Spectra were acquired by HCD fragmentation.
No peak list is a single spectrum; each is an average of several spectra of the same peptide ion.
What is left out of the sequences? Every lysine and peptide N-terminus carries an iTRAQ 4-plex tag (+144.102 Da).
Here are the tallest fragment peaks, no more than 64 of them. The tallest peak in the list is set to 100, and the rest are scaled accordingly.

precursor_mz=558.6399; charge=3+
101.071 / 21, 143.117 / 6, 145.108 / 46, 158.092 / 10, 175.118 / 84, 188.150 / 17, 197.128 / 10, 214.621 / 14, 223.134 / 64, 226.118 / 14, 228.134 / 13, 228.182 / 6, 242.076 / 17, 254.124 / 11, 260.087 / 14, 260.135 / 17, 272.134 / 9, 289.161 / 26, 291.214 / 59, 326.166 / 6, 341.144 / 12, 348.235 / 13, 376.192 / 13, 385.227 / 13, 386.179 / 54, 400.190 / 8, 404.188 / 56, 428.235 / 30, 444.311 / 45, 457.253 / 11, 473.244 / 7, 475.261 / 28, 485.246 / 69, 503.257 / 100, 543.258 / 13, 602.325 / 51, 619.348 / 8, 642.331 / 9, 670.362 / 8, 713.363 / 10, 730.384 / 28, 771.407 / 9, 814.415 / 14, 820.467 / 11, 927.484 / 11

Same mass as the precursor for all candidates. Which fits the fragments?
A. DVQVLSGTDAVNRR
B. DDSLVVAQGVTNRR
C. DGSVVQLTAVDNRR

C. A count of matched b and y ions gives 4 for A, 3 for B and 7 for C.

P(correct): 99%
Fragment ions: 175.12 y1 | 223.13 y3^2 | 260.14 b1 | 404.19 b3 | 503.26 b4 | 602.33 b5 | 730.38 b6 | 158.09 y1-NH3 | 428.24 y3-NH3 | 214.62 y3-NH3^2 | 543.26 y4-NH3 | 272.13 y4-NH3^2 | 642.33 y5-NH3 | 814.42 y7-NH3 | 386.18 b3-H2O | 485.25 b4-H2O | 713.36 b6-NH3 | 927.48 b8-NH3 | 289.16 a2 | 376.19 a3 | 475.26 a4 | 228.13 internal VQ | 101.07 imm Q | 145.11 cleaved tag